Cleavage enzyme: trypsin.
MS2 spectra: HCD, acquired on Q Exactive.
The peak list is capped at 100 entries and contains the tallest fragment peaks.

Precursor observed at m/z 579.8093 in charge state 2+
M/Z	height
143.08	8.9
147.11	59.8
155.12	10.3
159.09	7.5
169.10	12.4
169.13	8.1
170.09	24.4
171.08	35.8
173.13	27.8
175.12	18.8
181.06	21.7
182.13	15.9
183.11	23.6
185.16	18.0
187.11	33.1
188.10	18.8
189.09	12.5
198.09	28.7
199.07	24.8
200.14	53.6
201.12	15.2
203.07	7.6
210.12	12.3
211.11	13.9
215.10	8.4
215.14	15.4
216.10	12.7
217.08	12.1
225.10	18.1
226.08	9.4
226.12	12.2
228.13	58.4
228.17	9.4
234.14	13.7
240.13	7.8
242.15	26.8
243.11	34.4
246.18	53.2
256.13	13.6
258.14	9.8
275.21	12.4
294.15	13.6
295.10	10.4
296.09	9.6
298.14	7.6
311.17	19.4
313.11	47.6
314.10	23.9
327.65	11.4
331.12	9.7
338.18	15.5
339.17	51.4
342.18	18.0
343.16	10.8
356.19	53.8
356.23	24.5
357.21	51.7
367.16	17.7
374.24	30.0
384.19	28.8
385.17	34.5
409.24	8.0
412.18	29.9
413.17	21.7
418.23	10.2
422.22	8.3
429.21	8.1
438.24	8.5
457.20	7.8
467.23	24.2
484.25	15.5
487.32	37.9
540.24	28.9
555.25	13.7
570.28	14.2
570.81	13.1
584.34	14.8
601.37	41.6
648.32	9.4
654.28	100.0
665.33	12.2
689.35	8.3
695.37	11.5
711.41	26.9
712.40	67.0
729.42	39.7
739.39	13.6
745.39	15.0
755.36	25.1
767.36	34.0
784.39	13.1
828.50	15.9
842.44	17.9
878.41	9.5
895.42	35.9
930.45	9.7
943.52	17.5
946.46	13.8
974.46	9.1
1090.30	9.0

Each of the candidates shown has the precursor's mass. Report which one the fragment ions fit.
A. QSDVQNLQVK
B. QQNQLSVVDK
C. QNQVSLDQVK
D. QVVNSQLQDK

A
Tally of matched b and y ions: 10 for A, 1 for B, 4 for C and 2 for D.

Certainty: 99%
Assigned peaks: y1+ 147.11, y2+ 246.18, y3+ 374.24, y4+ 487.32, y5+ 601.37, y6+ 729.42, y7+ 828.50, y8+ 943.52, b2+ 216.10, b3+ 331.12, y2-H2O+ 228.17, y3-H2O+ 356.23, y3-NH3+ 357.21, y5-NH3+ 584.34, y6-NH3+ 712.40, b2-H2O+ 198.09, b2-NH3+ 199.07, b3-H2O+ 313.11, b3-NH3+ 314.10, b4-H2O+ 412.18, b4-NH3+ 413.17, b5-H2O+ 540.24, b6-H2O+ 654.28, b7-H2O+ 767.36, b8-H2O+ 895.42, a2+ 188.10, precursor-H2O++ 570.81, internal VQN 342.18, internal QNL 356.19, internal DVQN 457.20, internal QNLQ 484.25